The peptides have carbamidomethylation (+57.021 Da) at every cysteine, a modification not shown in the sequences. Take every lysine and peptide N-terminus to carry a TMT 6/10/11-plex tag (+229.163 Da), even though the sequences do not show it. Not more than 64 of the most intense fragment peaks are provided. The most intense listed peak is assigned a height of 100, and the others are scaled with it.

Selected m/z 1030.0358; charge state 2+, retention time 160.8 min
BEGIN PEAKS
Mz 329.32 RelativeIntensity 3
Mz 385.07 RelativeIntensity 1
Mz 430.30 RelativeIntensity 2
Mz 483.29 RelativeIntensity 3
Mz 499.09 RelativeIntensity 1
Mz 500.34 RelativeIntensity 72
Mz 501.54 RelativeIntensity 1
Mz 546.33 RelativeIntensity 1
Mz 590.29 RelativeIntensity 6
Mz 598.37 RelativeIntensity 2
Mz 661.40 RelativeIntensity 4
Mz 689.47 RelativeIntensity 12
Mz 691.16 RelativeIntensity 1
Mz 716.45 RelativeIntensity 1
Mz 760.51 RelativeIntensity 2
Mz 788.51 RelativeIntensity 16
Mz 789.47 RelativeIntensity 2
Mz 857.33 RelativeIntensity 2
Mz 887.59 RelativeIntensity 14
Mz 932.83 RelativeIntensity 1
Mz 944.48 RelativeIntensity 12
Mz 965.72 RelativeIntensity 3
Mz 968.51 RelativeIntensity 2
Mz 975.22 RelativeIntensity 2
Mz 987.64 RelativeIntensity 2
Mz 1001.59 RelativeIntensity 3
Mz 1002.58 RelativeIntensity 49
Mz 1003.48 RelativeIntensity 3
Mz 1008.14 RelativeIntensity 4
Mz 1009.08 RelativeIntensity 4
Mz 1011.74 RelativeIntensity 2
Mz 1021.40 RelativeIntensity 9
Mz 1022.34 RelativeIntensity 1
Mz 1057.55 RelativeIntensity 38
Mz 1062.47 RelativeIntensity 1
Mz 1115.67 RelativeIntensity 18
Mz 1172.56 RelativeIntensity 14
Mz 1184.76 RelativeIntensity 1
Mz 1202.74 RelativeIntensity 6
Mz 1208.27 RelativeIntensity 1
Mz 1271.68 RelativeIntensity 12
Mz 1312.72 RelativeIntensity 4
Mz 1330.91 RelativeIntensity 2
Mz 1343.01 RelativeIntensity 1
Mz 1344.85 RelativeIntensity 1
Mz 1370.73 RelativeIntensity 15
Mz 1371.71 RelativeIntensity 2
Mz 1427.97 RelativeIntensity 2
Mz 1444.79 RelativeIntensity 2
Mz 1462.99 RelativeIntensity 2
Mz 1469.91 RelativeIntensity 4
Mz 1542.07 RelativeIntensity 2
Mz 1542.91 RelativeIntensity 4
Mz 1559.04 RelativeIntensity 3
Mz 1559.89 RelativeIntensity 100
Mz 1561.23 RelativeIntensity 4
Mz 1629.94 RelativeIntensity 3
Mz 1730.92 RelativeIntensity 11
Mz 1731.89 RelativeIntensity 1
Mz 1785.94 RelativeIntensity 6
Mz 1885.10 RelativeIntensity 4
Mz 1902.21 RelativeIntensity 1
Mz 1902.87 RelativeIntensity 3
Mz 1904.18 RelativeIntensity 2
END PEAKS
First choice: VTCVVVDISQNDPEVR
P(correct): 99%
Molecular formula: C84[13C]4H148N23[15N]O30S
Calculated monoisotopic mass: 2058.0618 Da
Bond coverage: 14 of 15
Measured neutral mass: 2058.057 Da
Stretches of unproven order: P13-E14
Annotation: y4 at 500.34; y8 at 944.48; y9 at 1057.55; y10 at 1172.56; y11 at 1271.68; y12 at 1370.73; y13 at 1469.91; y14 at 1629.94; y15 at 1730.92; b1 at 329.32; b2 at 430.30; b3 at 590.29; b4 at 689.47; b5 at 788.51; b6 at 887.59; b7 at 1002.58; b8 at 1115.67; b9 at 1202.74; b10 at 1330.91; b11 at 1444.79; b12 at 1559.89; b14 at 1785.94; b15 at 1885.10; y4-NH3 at 483.29; y5-NH3 at 598.37; b10-H2O at 1312.72; b12-NH3 at 1542.91; a4 at 661.40; a5 at 760.51; p-H2O^2 at 1021.40; y4 iso1 at 501.54; b5 iso1 at 789.47; b7 iso1 at 1003.48; y12 iso1 at 1371.71; y15 iso1 at 1731.89

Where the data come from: Organism: Rattus norvegicus. Conditions of this sample: strain: Han Wistar (RjHan:WI); time: 12 weeks on diet; diet: CDAA and CSAA animals mixed in one TMT plex. Peptides were generated by digestion with trypsin. Mass spectrometer: Orbitrap Fusion Lumos. Fragmentation method: CID. Fragment tolerance: 0.5 m/z.